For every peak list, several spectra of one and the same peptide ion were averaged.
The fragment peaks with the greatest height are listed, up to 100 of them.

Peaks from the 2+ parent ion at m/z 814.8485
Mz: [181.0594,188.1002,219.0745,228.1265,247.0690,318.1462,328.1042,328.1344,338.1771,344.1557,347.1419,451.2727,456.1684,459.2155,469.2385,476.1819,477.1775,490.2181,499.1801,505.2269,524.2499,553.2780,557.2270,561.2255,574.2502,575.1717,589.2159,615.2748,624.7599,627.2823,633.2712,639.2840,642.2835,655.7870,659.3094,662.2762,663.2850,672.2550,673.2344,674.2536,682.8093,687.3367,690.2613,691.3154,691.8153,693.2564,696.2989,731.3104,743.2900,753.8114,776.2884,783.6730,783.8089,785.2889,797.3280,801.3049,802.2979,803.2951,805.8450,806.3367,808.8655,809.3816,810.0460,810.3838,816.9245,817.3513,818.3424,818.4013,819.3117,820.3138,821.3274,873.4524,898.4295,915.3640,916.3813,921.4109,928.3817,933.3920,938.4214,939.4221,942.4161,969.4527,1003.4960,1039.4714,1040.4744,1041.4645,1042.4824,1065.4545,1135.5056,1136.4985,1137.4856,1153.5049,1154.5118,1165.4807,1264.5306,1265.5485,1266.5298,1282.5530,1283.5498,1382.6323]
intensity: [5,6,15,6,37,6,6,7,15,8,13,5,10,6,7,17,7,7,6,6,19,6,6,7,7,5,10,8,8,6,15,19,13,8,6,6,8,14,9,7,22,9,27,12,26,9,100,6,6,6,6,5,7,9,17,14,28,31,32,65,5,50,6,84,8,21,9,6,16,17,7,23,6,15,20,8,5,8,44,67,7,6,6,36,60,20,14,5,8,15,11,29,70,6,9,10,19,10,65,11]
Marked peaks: y2+ +YR (338.1771), y3+ +W (524.2499), y4+ +D (639.2840), y5+ +G (696.2989), y6+ +I (809.3816), y7+ +E (938.4214), y8+ +T (1039.4714), y9+ +N(+0.98) (1154.5118), y10+ +E (1283.5498), y10++ (642.2835), y11+ +V (1382.6323), y11++ (691.8153), b2+ +DM (247.0690), b7+ (820.3138), b8+ +I (933.3920), y7-NH3+ (921.4109), y9-H2O+ (1136.4985), y9-NH3+ (1137.4856), y10-H2O+ (1265.5485), y10-NH3+ (1266.5298), y10-H2O++ (633.2712), y11-H2O++ (682.8093), b3-H2O+ (328.1344), b6-H2O+ (673.2344), b6-NH3+ (674.2536), b7-H2O+ (802.2979), b7-NH3+ (803.2951), b8-H2O+ (915.3640), b8-NH3+ (916.3813), a2+ (219.0745), a3+ (318.1462), parent-H2O++ (805.8450), parent-NH3++ (806.3367), b7+ M+1 (821.3274)
Sequences that fit:
1. DMVEN(+0.98)TEIGDWYR	high, 99%
Modifications: deamidation on N5
Formula: C70H101N17O26S
Calculated monoisotopic mass: 1627.6824 Da
Order taken from the database: D1-M2, Y12-R13

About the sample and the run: Biological source: Zea mays. Fragmentation mode: CID.